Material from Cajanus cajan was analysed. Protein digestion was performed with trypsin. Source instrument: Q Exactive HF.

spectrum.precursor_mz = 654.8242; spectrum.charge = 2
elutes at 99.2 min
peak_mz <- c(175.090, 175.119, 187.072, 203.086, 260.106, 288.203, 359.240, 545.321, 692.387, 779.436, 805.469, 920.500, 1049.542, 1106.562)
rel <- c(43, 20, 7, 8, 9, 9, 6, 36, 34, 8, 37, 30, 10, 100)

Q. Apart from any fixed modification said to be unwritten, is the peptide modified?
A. None.

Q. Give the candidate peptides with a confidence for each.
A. AMGEDLFWAIR
Posterior probability: 0.99

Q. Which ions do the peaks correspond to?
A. 1106.562 y9, 175.090 a2, 805.469 y6, 545.321 y4, 692.387 y5, 920.500 y7, 175.119 y1, 1049.542 y8, 288.203 y2, 260.106 b3, 203.086 b2, 187.072 internal GE, 359.240 y3